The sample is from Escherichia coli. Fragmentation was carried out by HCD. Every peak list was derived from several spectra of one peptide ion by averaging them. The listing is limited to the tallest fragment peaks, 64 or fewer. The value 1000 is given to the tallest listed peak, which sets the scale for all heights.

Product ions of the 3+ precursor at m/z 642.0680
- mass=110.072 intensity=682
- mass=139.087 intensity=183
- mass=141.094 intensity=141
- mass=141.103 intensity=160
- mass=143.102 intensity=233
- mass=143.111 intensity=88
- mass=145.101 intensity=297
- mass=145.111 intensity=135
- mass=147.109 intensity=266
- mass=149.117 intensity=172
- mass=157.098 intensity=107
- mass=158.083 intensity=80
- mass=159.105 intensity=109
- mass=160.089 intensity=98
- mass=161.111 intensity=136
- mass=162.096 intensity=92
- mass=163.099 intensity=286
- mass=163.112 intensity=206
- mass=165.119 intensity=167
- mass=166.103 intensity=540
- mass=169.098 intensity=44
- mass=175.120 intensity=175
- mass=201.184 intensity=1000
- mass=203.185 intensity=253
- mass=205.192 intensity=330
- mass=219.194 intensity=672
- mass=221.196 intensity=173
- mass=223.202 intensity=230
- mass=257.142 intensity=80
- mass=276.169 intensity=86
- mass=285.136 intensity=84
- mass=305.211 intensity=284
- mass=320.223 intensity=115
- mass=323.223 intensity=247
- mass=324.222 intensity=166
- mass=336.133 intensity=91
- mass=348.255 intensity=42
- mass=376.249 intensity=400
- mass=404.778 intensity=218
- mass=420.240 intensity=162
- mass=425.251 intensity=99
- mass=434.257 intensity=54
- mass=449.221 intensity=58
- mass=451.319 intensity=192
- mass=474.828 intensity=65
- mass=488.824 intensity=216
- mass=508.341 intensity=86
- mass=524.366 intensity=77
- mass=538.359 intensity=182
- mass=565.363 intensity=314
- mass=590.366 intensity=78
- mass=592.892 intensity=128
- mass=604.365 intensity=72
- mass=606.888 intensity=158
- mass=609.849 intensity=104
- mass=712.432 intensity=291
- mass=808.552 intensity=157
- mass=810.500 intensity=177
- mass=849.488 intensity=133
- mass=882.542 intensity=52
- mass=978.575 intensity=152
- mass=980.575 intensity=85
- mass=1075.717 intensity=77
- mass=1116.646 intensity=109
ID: (itraq8)-AK(itraq8)PAVHFGGK(itraq8), secure
PTMs: an iTRAQ 8-plex tag on the N-terminus, an iTRAQ 8-plex tag on K2 and an iTRAQ 8-plex tag on K10
Molecular formula: C68[13C]21H146N23[15N]3O20
Bond coverage: 8 of 9
Protein match: Glucose-1-phosphate adenylyltransferase (glgC, P0A6V1)
Location: 41-50
Order not shown by the fragments: P3-A4
Peaks accounted for:
- mass=110.072 intensity=682 id=immonium H
- mass=139.087 intensity=183 id=unknown
- mass=141.094 intensity=141 id=unknown
- mass=141.103 intensity=160 id=unknown
- mass=143.102 intensity=233 id=unknown
- mass=143.111 intensity=88 id=unknown
- mass=145.101 intensity=297 id=unknown
- mass=145.111 intensity=135 id=unknown
- mass=147.109 intensity=266 id=unknown
- mass=149.117 intensity=172 id=unknown
- mass=157.098 intensity=107 id=unknown
- mass=158.083 intensity=80 id=unknown
- mass=159.105 intensity=109 id=unknown
- mass=160.089 intensity=98 id=unknown
- mass=161.111 intensity=136 id=unknown
- mass=162.096 intensity=92 id=unknown
- mass=163.099 intensity=286 id=unknown
- mass=163.112 intensity=206 id=unknown
- mass=165.119 intensity=167 id=unknown
- mass=166.103 intensity=540 id=unknown
- mass=169.098 intensity=44 id=unknown
- mass=175.120 intensity=175 id=unknown
- mass=201.184 intensity=1000 id=unknown
- mass=203.185 intensity=253 id=unknown
- mass=205.192 intensity=330 id=unknown
- mass=219.194 intensity=672 id=unknown
- mass=221.196 intensity=173 id=unknown
- mass=223.202 intensity=230 id=unknown
- mass=257.142 intensity=80 id=unknown
- mass=276.169 intensity=86 id=unknown
- mass=285.136 intensity=84 id=unknown
- mass=305.211 intensity=284 id=tag ion
- mass=320.223 intensity=115 id=unknown
- mass=323.223 intensity=247 id=unknown
- mass=324.222 intensity=166 id=unknown
- mass=336.133 intensity=91 id=unknown
- mass=348.255 intensity=42 id=a1
- mass=376.249 intensity=400 id=b1
- mass=404.778 intensity=218 id=b2(2+)
- mass=420.240 intensity=162 id=unknown
- mass=425.251 intensity=99 id=y5(2+)
- mass=434.257 intensity=54 id=unknown
- mass=449.221 intensity=58 id=unknown
- mass=451.319 intensity=192 id=y1
- mass=474.828 intensity=65 id=unknown
- mass=488.824 intensity=216 id=b4(2+)
- mass=508.341 intensity=86 id=y2
- mass=524.366 intensity=77 id=unknown
- mass=538.359 intensity=182 id=b5(2+)
- mass=565.363 intensity=314 id=y3
- mass=590.366 intensity=78 id=unknown
- mass=592.892 intensity=128 id=unknown
- mass=604.365 intensity=72 id=unknown
- mass=606.888 intensity=158 id=b6(2+)
- mass=609.849 intensity=104 id=unknown
- mass=712.432 intensity=291 id=y4
- mass=808.552 intensity=157 id=b2
- mass=810.500 intensity=177 id=unknown
- mass=849.488 intensity=133 id=y5
- mass=882.542 intensity=52 id=unknown
- mass=978.575 intensity=152 id=unknown
- mass=980.575 intensity=85 id=unknown
- mass=1075.717 intensity=77 id=b5
- mass=1116.646 intensity=109 id=y8